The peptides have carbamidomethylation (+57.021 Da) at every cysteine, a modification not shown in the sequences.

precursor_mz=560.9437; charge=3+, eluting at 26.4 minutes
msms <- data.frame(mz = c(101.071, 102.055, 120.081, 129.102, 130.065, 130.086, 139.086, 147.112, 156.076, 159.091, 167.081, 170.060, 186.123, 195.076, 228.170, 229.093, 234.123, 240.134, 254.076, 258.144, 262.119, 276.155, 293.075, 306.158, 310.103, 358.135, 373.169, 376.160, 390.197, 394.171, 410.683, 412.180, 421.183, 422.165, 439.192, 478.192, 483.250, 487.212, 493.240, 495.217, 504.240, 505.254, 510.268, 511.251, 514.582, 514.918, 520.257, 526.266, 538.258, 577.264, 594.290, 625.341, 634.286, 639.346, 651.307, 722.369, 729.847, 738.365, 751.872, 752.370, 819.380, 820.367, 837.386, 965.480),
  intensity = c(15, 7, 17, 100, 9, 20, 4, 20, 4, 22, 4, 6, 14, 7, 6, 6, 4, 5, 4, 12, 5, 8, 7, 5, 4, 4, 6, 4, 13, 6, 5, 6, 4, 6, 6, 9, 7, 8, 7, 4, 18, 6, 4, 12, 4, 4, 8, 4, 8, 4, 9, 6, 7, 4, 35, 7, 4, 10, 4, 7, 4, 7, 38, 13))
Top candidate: (ac)-M(ox)QNGKVKWFNNEK
Probability: 99%
Explained intensity: 67%; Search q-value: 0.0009; Protein: Cold shock protein CspD (cspD, P51777); Protein positions: 1-13; Neutral mass: 1679.809 Da; Order taken from the database: M1-N3, G4-V6
Fragment annotation:
mz,ion
147.112,y1
276.155,y2
390.197,y3
504.240,y4
651.307,y5
837.386,y6
965.480,y7
483.250,y7++
625.341,y10++
129.102,y1-H2O
130.086,y1-NH3
258.144,y2-H2O
373.169,y3-NH3
487.212,y4-NH3
634.286,y5-NH3
819.380,y6-H2O
820.367,y6-NH3
410.683,y6-NH3++
186.123,internal GK
228.170,internal KV
229.093,internal NN
234.123,internal FN-CO
262.119,internal FN
358.135,internal NNE
376.160,internal FNN
101.071,Imm-Q
102.055,Imm-E
120.081,Imm-F
159.091,Imm-W

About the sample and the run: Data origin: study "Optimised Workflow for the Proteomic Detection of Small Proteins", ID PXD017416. The origin of the sample is Bacillus subtilis subsp. subtilis str. 168. Sample details: strain: 168 trp+; material: cells (intracellular proteins); extract: Lys-C digest; method: Q Exactive, HCD. The fragments were produced by HCD.